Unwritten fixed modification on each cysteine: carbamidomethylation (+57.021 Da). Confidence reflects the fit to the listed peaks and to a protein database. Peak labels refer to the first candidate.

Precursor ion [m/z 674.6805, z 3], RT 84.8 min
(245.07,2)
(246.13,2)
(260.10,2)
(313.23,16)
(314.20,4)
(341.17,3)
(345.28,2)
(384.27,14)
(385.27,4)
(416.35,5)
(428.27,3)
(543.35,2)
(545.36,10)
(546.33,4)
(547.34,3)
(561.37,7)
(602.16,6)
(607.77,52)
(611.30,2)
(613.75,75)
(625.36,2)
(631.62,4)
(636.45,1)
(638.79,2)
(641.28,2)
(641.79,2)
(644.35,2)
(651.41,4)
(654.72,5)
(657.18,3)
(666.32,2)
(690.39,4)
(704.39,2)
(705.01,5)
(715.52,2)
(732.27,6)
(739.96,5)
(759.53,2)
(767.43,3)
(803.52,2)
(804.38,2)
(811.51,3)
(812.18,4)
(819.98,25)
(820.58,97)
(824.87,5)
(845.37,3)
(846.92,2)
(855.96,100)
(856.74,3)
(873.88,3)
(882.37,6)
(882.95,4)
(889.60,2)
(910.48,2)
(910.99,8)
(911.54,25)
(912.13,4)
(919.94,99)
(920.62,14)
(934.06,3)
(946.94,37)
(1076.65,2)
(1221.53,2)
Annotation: 345.28 -> y3; 416.35 -> y4; 545.36 -> y5; 644.35 -> y6; 819.98 -> y15(2+); 919.94 -> y17(2+); 613.75 -> y17(3+); 313.23 -> b3; 384.27 -> b4; 385.27 -> b4 isotope
Hits:
- AIQAPIFHVNGDDVEAVAR 99%
Modifications: none | Formula: C89H140N26O28 | Bond coverage: 7 of 18 | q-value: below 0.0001 | Taxon: Prymnesium parvum | Residues the ladder does not order: A1-I2, P5-D13, V17-R19

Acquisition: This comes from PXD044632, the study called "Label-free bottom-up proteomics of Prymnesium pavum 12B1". This sample is of Prymnesium parvum origin. Sample conditions: strain: 12B1; material: lyophilized cell pellet; extract: tryptic peptides (urea/SDS lysate). The digest was prepared with trypsin. Instrument: Orbitrap Fusion (fragmentation by CID). Expect fragment mass errors of up to 0.5 m/z.